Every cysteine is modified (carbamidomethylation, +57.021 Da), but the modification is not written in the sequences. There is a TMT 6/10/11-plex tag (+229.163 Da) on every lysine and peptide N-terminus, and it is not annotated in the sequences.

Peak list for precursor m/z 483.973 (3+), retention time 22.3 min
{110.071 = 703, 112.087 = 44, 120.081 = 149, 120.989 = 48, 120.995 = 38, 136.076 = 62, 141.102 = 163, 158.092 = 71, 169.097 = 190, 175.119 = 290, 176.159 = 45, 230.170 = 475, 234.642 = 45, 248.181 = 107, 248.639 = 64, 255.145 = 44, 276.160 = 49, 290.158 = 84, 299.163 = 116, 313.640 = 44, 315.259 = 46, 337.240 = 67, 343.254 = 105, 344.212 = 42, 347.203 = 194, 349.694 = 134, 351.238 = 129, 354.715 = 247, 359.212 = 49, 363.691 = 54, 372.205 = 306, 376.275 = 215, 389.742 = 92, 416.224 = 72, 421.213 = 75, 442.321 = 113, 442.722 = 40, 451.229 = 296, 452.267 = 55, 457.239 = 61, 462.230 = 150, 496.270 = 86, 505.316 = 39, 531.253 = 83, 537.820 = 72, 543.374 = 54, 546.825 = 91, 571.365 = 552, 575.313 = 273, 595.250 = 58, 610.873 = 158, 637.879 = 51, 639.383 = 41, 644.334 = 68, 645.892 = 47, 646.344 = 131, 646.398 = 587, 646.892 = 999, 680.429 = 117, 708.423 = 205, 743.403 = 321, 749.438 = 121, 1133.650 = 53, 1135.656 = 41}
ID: GGKPFEK - 0.90
Calculated mass: 1448.8960 Da | Bond coverage: 4 of 6 | From protein: succinate dehydrogenase (DQK91_19490, A0A6P1ZEP4) | Protein positions: 120-126 | Protein's organism: Oceanidesulfovibrio marinus | Precursor neutral mass: 1448.897 Da
Identified fragments: [(120.081, "imm(F)"), (230.170, "tag ion"), (344.212, "b2"), (351.238, "b3^2+"), (376.275, "y1"), (505.316, "y2"), (537.820, "b6^2+"), (749.438, "y4")]

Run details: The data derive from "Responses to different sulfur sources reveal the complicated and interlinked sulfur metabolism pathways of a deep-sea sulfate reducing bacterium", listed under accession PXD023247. This one is from Oceanidesulfovibrio marinus. Experimental condition: run type: fraction series; strain: CS1; material: cells. The protease used was trypsin. The mass spectrometer used was Q Exactive Plus, with HCD as the fragmentation method.